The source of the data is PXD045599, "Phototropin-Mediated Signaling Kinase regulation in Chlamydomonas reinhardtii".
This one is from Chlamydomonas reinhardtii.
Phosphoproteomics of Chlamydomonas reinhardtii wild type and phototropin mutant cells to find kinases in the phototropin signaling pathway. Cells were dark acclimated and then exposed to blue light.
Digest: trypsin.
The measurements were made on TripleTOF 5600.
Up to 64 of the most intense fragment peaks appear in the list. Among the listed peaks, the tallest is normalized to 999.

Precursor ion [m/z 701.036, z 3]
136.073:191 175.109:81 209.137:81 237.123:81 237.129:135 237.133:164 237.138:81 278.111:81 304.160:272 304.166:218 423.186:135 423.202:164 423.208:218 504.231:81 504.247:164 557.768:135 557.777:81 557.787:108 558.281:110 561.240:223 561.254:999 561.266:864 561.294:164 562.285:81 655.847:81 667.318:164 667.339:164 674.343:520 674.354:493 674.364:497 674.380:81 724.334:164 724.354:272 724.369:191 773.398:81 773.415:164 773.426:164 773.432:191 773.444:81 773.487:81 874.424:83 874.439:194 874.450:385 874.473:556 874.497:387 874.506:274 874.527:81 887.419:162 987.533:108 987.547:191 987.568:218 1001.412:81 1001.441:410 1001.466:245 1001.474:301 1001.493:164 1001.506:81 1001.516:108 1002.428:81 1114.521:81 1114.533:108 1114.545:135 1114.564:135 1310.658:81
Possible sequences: {"HVADPFGYNLLTVLGAEER": "very strong, 99%"}
PTMs: none
Matched intensity: 35%
Bond coverage: 13 of 18
Order taken from the database: H1-V2, A3-D4, P5-F6, A16-E17, E18-R19
Assignments: y2 = 304.160, y4 = 504.247, y5 = 561.266, y6 = 674.343, y7 = 773.415, y8 = 874.473, y9 = 987.547, b2 = 237.133, b4 = 423.202, b6 = 667.318, b7 = 724.334, b8 = 887.419, b9 = 1001.441, b10 = 1114.533, b10++ = 557.768, b12-H2O = 1310.658, a2 = 209.137, imm(Y) = 136.073